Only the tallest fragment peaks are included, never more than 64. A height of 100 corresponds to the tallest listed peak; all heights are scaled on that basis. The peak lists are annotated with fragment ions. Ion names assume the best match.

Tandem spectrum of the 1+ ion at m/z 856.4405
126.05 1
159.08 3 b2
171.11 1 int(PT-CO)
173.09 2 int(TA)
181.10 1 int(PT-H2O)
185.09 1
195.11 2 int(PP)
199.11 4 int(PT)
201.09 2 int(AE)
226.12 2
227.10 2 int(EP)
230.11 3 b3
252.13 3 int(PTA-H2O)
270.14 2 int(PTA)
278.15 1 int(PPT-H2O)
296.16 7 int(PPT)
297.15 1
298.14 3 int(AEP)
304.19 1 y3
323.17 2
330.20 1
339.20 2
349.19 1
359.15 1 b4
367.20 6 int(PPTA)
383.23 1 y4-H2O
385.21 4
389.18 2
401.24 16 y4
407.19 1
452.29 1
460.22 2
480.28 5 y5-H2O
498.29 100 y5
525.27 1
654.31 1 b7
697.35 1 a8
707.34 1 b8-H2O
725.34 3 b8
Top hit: SAAEPPTAL
Confidence: very high, 99%
PTMs: none
Formula: C37H61N9O14
Theoretical neutral mass: 855.4338 Da
Precursor mass error: -0.7 ppm
Cleavages seen: 7 of 8
Species: Homo sapiens

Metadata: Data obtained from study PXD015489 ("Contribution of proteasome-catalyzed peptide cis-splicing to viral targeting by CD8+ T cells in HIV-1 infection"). Source species: Homo sapiens. The study asks whether proteasome-catalyzed peptide cis-splicing generates HLA class I-bound HIV-1 epitopes on infected cells. HLA-I peptides were immunoprecipitated from HIV-1-infected and uninfected human cell lines (C8166 T cells and CD4.221 single HLA allele transfectants) and sequenced de novo by LC-MS/MS to find spliced viral peptides. Sample details: strain: CD4.221 HLA-C*03:03 transfectant; material: B cell line cells; treatment: HIV-1 NL4-3 infection; extract: HLA class I-bound peptides (W6/32 immunoprecipitation). Take into account that no protease digestion was applied to these peptides. Instrument for these spectra: Orbitrap Fusion Lumos.